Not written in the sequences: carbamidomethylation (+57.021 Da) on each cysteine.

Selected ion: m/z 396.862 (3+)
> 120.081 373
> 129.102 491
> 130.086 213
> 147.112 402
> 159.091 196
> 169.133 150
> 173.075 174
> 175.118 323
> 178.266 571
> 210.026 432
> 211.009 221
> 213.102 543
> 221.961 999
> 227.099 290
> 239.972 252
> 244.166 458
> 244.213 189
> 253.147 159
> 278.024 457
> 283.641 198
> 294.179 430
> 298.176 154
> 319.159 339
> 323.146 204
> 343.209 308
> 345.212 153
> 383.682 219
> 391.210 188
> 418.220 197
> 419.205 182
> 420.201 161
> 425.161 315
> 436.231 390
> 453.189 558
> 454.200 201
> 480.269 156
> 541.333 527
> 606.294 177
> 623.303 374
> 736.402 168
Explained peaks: 147.112 is y(1) | 294.179 is y(2) | 623.303 is y(5) | 453.189 is b(4) | 227.099 is b(4)^2 | 283.641 is b(5)^2 | 319.159 is b(6)^2 | 383.682 is b(7)^2 | 129.102 is y(1)-18 | 130.086 is y(1)-17 | 391.210 is internal S[Dehydrated]HLA | 120.081 is immonium F
Candidate peptides:
- M[Oxidation]VS[Dehydrated]HLAEEFK	85%
PTMs: oxidation on M1 and dehydration on S3 | Molecular formula: C53H81N13O16S | Calculated mass: 1187.5645 Da | Bond coverage: 6 of 9 | Measured neutral mass: 1187.564 Da

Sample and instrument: The biological source of the sample is Mus musculus. Experimental condition: material: testis; time: adult; extract: 80S ribosome (monosome) proteins. Digestion was done with trypsin. Precursors were fragmented using HCD; instrument: Orbitrap Fusion Lumos.